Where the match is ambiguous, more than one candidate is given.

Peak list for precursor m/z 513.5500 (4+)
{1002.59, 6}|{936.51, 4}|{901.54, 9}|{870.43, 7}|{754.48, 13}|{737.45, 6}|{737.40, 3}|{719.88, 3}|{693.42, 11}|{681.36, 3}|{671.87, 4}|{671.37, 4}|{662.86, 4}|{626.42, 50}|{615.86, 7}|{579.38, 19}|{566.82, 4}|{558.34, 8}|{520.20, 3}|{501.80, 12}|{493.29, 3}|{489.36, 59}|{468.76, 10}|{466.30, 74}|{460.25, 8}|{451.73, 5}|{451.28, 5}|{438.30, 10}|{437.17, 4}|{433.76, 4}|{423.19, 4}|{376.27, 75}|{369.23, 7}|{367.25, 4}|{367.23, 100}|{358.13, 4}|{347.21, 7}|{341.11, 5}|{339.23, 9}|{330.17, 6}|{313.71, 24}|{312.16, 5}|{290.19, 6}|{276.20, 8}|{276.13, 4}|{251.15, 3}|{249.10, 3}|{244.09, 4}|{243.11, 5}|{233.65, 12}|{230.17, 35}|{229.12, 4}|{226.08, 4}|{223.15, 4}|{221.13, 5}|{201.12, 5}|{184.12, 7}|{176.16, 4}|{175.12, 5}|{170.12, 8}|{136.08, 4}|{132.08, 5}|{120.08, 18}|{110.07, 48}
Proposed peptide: (tmt)-HVLNQDLTFQHIK(tmt)
Assignment confidence: very strong, 99%
Modifications: a TMT 6/10/11-plex tag on the N-terminus and a TMT 6/10/11-plex tag on K13
Calculated monoisotopic mass: 2050.1729 Da
Mass error: -1.0 ppm
Matched intensity: 88%
Backbone bonds with an ion: 12 of 12
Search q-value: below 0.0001
Organism: Mus musculus
Peak assignments: 376.27 y1, 489.36 y2, 626.42 y3, 313.71 y3^2, 754.48 y4, 901.54 y5, 451.28 y5^2, 1002.59 y6, 501.80 y6^2, 558.34 y7^2, 615.86 y8^2, 367.23 b1, 184.12 b1^2, 466.30 b2, 233.65 b2^2, 579.38 b3, 290.19 b3^2, 693.42 b4, 347.21 b4^2, 936.51 b6, 468.76 b6^2, 737.45 y4-NH3, 369.23 y4-NH3^2, 493.29 y6-NH3^2, 671.37 y9-NH3^2, 460.25 b6-NH3^2, 566.82 b8-H2O^2, 339.23 a1, 438.30 a2, 201.12 int(DL-CO), 223.15 int(HI-CO), 229.12 int(DL), 243.11 int(NQ), 244.09 int(QD), 251.15 int(HI), 276.13 int(FQ), 312.16 int(DLT-H2O), 330.17 int(DLT), 358.13 int(NQD), 110.07 H immonium, 120.08 F immonium, 230.17 whole tag, 671.87 y9-NH3^2 iso1

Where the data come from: The material is from Mus musculus. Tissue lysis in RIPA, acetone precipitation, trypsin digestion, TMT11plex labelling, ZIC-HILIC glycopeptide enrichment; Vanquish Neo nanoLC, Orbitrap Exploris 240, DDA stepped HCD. Sample conditions: strain: C57BL/6N; sex: male and female mixed in TMT set. Proteolytic enzyme: trypsin. Instrument = Orbitrap Exploris 240; fragmentation = HCD.